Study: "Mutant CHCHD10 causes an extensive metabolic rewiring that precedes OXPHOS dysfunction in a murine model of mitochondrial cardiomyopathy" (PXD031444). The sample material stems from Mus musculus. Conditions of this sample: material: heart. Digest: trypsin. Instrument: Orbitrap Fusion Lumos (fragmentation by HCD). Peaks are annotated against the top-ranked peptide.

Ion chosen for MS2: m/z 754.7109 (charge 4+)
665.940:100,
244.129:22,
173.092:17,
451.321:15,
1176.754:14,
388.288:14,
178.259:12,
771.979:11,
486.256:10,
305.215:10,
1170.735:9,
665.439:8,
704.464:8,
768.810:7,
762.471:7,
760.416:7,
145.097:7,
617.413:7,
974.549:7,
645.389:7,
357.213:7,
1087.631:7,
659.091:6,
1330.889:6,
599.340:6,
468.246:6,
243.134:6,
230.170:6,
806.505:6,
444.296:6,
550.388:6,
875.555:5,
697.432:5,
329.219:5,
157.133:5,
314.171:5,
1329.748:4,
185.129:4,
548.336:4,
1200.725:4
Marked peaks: 145.097: a2, 157.133: int AI-28, 173.092: b2, 185.129: int AI, 243.134: int IE, 244.129: b3, 305.215: tag ion, 314.171: int AIE, 329.219: a4, 357.213: b4, 444.296: y7(3+), 451.321: y1, 468.246: b5-18, 486.256: b5, 548.336: int DK(+304.21), 550.388: y2, 599.340: b6, 617.413: y6(2+), 645.389: int DK(+304.21)P, 659.091: y10(3+), 665.940: y7(2+), 697.432: y11(3+), 704.464: y4, 760.416: int DK(+304.21)PD, 762.471: int TLDK(+304.21), 768.810: y13(3+), 771.979: y9(2+), 806.505: y14(3+)
Interpretation: TAAIEIITLDK(+304.21)PDPPK(+304.21)GPVK(+304.21)
Match confidence: 99%
Modifications: a TMTpro tag on K11, a TMTpro tag on K16 and a TMTpro tag on K20
Formula: C120[13C]21H238N26[15N]6O38
Monoisotopic mass: 3014.8201 Da
Explained intensity: 76%
Backbone bonds with an ion: 14 of 19
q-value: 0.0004
Neutral mass: 3014.814 Da
Order not fixed by the main ion series: T1-A2, T8-L9, P12-D13, P15-K16, G17-P18